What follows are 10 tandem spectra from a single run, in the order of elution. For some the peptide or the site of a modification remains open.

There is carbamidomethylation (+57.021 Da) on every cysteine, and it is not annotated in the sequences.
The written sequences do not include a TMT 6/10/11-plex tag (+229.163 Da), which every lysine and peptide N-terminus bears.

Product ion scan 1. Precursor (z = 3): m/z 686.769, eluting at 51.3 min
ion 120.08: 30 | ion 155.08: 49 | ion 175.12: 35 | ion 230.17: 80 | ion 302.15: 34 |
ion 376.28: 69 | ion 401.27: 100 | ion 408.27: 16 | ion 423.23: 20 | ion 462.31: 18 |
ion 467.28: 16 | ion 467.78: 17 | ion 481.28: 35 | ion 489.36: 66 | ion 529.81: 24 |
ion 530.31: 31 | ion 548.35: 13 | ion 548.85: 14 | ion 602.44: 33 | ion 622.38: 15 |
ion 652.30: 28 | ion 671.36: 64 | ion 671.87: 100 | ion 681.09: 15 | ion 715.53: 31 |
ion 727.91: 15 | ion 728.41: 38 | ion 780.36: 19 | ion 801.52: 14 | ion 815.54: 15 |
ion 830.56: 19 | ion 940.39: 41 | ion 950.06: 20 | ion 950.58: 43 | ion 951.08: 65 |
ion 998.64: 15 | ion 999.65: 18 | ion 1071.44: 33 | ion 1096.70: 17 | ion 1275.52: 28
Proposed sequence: KLDQVEKELLR - 60% / another sequence or form - 40%
Fragment annotation:
230.17 intact tag
175.12 y1
408.27 b3++
681.09 precursor-NH3+++
622.38 y8++
815.54 b3
Probable co-eluting peptide: VKDCPPADLIIK/3 at m/z 686.09, with y1 376.28, y2 489.36, y3 602.44, y4 715.53, b3 801.52, y5 830.56, y7 998.64

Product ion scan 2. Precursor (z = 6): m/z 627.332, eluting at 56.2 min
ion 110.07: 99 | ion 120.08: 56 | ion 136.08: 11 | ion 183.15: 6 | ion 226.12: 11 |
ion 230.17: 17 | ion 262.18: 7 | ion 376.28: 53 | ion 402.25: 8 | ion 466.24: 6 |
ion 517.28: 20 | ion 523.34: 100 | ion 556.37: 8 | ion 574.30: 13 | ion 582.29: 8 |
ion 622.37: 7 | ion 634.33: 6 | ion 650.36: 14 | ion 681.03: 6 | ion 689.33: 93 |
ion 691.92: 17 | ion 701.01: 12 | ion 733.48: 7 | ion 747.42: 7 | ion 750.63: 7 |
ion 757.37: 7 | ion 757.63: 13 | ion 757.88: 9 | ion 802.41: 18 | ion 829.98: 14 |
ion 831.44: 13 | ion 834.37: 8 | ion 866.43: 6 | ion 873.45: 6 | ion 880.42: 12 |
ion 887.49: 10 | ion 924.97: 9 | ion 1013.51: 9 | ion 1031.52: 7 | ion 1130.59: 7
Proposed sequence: TADGDLAGTVHPQLQDHDFEPLRPGEPIFK - 99%
Fragment annotation:
523.34 y2
110.07 imm H
689.33 b5
120.08 imm F
376.28 y1
517.28 b3
802.41 b6
691.92 y10++
230.17 intact tag
650.36 internal PLRPGE
829.98 y12++
831.44 y19+++
574.30 b4
701.01 b18+++
226.12 internal PQ
887.49 y13++
924.97 b16++
1013.51 b9-H2O
402.25 b2
582.29 internal PQLQD
262.18 y2++
1130.59 b10
733.48 y4
1031.52 b9
634.33 b11++
873.45 b7

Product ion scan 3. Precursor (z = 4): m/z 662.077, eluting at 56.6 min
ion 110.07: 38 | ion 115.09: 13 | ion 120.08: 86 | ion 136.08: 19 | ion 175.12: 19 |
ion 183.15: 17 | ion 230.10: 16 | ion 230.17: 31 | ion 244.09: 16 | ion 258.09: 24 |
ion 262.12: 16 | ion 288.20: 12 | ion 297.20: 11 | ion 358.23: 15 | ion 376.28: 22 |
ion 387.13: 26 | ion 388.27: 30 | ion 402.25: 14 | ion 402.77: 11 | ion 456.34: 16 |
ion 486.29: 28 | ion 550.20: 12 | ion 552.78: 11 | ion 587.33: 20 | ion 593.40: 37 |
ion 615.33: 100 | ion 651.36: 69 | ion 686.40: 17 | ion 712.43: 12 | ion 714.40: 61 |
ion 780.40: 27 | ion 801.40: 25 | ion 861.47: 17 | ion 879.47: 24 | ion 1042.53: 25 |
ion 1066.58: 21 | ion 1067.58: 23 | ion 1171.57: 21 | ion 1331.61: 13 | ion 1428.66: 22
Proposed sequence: GAQEVFNELPCEYVEPHELR - 99%
Fragment annotation:
615.33 b4
120.08 imm F
651.36 y5
714.40 b5
110.07 imm H
230.17 intact tag
486.29 b3
780.40 y6
387.13 internal PCE
1042.53 y8
258.09 internal PC
879.47 y7
1428.66 y11
1171.57 y9
587.33 a4
175.12 y1
136.08 imm Y
686.40 a5
861.47 b6
244.09 internal NE
262.12 internal FN
230.10 internal PC-CO
358.23 b2
1331.61 y10
288.20 y2
550.20 internal PCEY

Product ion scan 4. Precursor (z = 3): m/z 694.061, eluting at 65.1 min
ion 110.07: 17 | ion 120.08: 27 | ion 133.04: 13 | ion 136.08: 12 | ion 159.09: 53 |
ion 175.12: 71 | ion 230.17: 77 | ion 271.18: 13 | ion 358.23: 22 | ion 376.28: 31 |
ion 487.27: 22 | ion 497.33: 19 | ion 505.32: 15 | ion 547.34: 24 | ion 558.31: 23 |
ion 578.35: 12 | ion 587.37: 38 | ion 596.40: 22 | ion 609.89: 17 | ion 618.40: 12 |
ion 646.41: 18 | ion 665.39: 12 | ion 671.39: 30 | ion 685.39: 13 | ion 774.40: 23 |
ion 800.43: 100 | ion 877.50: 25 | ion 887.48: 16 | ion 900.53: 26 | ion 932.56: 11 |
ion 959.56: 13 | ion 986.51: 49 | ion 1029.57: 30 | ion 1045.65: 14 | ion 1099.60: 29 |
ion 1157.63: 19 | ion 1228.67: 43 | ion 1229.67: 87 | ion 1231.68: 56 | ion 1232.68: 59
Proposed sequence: GVYLTNIMPQGVAMK - 90%
Fragment annotation:
230.17 intact tag
376.28 y1
877.50 b6
959.56 y7
136.08 imm Y
578.35 y3
Probable co-eluting peptide: QEALEWLIR/2 at m/z 693.90, with y1 175.12, b2 487.27, b3 558.31, y4 587.37, b4 671.39, b5 800.43, y7 900.53, b6 986.51, y8 1029.57, b7 1099.60

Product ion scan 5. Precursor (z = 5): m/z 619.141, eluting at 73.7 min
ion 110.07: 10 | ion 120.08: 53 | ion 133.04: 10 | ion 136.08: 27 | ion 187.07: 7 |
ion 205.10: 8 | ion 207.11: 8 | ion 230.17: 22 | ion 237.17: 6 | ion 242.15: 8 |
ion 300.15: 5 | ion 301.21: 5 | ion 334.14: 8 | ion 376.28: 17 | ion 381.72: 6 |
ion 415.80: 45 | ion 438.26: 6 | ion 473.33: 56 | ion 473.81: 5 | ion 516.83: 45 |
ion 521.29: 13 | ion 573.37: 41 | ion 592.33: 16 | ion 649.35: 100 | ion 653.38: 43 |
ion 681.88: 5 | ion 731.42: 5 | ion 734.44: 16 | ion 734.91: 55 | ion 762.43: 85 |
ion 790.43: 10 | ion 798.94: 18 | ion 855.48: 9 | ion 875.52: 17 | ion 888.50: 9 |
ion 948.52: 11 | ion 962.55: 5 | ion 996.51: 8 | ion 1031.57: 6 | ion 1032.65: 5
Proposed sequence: AYGAGLLSSFGELQYCLSDKPK - 99%
Fragment annotation:
649.35 b5
762.43 b6
473.33 y2
734.91 y8++
120.08 imm F
516.83 y5++
415.80 y3++
653.38 y7++
573.37 y6++
136.08 imm Y
230.17 intact tag
798.94 y9++
376.28 y1
875.52 b7
592.33 b4
734.44 a6
521.29 b3
948.52 y12++
133.04 imm C(cam)
790.43 y9-NH3++
855.48 y10++
242.15 internal LQ
334.14 internal FGE
205.10 internal FG
187.07 internal GE
1031.57 b9-H2O
237.17 y2++
1032.65 y5
962.55 b8
300.15 internal GEL
301.21 b1

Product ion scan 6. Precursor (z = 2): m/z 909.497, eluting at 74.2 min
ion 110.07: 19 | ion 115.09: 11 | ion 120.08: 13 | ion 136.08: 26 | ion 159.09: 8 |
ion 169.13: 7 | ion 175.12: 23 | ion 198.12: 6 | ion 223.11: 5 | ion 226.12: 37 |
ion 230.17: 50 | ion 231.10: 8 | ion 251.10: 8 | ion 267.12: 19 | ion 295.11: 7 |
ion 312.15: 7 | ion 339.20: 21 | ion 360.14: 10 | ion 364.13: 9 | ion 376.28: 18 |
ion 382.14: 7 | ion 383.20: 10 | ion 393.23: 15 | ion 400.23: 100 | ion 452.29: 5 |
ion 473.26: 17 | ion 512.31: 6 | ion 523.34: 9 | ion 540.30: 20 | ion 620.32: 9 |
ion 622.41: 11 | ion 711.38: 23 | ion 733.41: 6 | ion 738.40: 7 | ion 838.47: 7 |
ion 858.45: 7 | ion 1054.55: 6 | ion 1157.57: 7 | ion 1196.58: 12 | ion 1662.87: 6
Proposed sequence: QDFLSNFDVFK - 99%
Fragment annotation:
230.17 intact tag
376.28 y1
473.26 b2
120.08 imm F
1196.58 b8
622.41 y3
523.34 y2
620.32 b3
733.41 b4

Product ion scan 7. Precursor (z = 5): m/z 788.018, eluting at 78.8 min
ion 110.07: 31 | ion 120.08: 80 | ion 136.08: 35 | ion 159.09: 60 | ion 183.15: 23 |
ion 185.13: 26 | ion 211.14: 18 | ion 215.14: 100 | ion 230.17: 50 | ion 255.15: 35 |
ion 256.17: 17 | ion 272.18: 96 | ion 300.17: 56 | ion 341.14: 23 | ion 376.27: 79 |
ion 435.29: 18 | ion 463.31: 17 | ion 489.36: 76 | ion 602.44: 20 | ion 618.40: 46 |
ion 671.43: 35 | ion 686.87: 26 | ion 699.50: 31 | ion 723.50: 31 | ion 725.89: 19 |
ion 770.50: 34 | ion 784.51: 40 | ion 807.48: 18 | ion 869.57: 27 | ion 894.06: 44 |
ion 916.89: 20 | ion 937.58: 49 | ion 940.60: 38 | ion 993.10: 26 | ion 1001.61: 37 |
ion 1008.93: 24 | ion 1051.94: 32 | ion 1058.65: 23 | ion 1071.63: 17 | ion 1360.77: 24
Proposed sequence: QLSLISGCGNLAEAVEGAVHIQECVPENLELK - 60% / another sequence or form - 40%
Fragment annotation:
376.27 y1
489.36 y2
230.17 intact tag
618.40 y3
784.51 b5
671.43 b4
110.07 imm H
341.14 internal PEN
1071.63 y7
Probable co-eluting peptide: LGGSLIVAFEGSPV/2 at m/z 787.95, with y2 215.14, b6 770.50, b7 869.57, b8 940.60, b12 1360.77

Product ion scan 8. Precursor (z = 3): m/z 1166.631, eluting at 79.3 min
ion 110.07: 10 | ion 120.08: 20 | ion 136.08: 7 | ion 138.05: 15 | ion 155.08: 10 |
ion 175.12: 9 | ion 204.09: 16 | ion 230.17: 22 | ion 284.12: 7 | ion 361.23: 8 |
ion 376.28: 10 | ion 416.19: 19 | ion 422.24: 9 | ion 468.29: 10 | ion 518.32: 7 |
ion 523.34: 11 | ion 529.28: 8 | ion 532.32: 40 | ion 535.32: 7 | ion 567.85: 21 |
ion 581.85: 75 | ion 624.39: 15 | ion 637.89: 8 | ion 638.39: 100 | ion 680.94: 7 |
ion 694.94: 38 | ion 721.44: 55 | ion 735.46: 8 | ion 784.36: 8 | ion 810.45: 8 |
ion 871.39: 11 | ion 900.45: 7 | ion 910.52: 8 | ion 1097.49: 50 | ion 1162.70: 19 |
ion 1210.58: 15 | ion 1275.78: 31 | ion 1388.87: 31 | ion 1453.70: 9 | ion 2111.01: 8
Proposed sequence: YKGQQVLIPGFNIEELLPESPGEYYR - 90%
Fragment annotation:
638.39 b7++
581.85 b6++
1097.49 y9
532.32 b5++
694.94 b8++
1388.87 b8
1275.78 b7
230.17 intact tag
120.08 imm F
1162.70 b6
416.19 internal PGFN
1210.58 y10
871.39 y7
468.29 b4++
155.08 internal PG
175.12 y1
784.36 y6
529.28 internal PGFNI
136.08 imm Y
284.12 internal PGE

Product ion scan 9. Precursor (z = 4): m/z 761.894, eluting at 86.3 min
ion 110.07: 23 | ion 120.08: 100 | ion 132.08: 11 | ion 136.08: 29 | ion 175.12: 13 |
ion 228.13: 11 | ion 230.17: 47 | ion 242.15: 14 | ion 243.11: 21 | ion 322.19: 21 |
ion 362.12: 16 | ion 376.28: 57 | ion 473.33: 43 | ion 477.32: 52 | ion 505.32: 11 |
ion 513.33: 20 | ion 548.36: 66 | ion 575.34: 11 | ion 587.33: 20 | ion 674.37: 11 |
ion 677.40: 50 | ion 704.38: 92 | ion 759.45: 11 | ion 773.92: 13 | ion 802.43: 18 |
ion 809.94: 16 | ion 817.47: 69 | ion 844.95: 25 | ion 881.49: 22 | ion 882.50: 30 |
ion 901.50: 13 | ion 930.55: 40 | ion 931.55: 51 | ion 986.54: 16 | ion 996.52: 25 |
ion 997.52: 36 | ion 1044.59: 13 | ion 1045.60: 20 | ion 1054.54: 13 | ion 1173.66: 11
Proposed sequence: SISDKQQWDAAIYFMEEALQGR - 60% / another sequence or form - 40%
Fragment annotation:
120.08 imm F
230.17 intact tag
136.08 imm Y
844.95 b11++
773.92 b9++
175.12 y1
901.50 b12++
Probable co-eluting peptide: TMLELLNQLDGFEATK/3 at m/z 761.09, with y1 376.28, y2 477.32, y3 548.36, b3 575.34, y4 677.40, b4 704.38, b5 817.47, y6 881.49, b6 930.55, y7 996.52, b7 1044.59

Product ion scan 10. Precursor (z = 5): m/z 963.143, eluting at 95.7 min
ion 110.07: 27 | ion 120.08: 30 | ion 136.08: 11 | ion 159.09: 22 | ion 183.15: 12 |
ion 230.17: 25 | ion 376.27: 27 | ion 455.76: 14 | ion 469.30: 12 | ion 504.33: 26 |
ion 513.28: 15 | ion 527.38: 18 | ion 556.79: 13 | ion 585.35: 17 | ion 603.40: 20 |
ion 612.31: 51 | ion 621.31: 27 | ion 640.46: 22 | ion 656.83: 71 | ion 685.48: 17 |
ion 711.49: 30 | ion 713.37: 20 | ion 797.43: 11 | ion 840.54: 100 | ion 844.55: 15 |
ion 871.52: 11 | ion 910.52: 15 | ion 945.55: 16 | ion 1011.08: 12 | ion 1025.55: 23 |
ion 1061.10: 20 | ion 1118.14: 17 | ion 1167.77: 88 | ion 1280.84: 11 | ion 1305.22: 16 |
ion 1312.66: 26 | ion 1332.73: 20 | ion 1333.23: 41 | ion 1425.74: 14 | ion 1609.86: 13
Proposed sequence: IIALAEPPIVGSTTQQWLGPEFLTMFFFHHMKPLVK - 90%
Fragment annotation:
840.54 b6
1333.23 y18++ 13C
711.49 b5
120.08 imm F
376.27 y1
110.07 imm H
230.17 intact tag
159.09 imm W
640.46 b4
1332.73 y18++
1061.10 y13++
527.38 b3
685.48 y4
871.52 y10++

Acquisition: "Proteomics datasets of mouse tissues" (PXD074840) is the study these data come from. The sample comes from Mus musculus. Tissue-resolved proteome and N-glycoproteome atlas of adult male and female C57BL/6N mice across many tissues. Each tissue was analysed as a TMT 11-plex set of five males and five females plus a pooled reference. Sample details: strain: C57BL/6N; sex: male and female mixed in TMT set. Enzyme used for proteolysis: trypsin. Instrument: Orbitrap Exploris 240; fragmentation: HCD.